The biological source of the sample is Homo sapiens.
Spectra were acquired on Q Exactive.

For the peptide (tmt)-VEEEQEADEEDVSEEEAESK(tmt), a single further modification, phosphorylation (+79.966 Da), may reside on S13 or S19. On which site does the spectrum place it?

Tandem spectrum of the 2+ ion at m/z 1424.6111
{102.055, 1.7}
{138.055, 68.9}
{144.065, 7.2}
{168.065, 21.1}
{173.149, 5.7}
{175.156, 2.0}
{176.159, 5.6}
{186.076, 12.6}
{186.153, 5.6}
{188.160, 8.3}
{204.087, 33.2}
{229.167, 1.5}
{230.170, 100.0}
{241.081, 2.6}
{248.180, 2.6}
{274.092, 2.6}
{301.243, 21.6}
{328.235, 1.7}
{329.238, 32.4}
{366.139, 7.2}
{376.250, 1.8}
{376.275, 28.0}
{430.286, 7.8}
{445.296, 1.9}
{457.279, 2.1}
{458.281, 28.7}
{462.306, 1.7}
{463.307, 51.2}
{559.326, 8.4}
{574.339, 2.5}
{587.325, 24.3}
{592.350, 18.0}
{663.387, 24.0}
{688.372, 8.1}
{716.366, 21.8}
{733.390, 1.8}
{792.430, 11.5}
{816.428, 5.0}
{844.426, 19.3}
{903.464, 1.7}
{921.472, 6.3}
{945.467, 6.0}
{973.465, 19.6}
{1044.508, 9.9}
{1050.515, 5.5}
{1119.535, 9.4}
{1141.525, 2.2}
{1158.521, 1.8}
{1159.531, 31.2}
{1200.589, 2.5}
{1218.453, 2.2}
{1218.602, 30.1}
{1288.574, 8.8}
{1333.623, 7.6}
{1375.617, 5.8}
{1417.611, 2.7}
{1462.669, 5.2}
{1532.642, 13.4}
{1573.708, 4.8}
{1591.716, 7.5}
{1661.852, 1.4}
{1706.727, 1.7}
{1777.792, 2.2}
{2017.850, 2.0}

Modification site S13, peptide (tmt)-VEEEQEADEEDVS(ph)EEEAESK(tmt). The modification must be on S13, not on S19, to fit y2 at 463.307, y3 at 592.350 and y4 at 663.387.

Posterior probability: 99%
Assigned peaks: 376.275: y1 +K(tmt); 463.307: y2 +S; 592.350: y3 +E; 663.387: y4 +A; 792.430: y5 +E; 921.472: y6 +E; 1050.515: y7 +E; 329.238: b1 +(tmt)-V; 458.281: b2 +E; 587.325: b3 +E; 716.366: b4 +E; 844.426: b5 +Q; 973.465: b6 +E; 1044.508: b7 +A; 1159.531: b8 +D; 1288.574: b9 +E; 1417.611: b10 +E; 1532.642: b11 +D; 445.296: y2-H2O; 574.339: y3-H2O; 903.464: y6-H2O; 1119.535: y8-H3PO4; 1218.602: y9-H3PO4; 1333.623: y10-H3PO4; 1462.669: y11-H3PO4; 1591.716: y12-H3PO4; 1777.792: y14-H3PO4; 1141.525: b8-H2O; 301.243: a1; 430.286: a2; 559.326: a3; 688.372: a4; 816.428: a5; 945.467: a6; 1375.617: precursor-H3PO4++; 102.055: Imm-E; 230.170: cleaved tag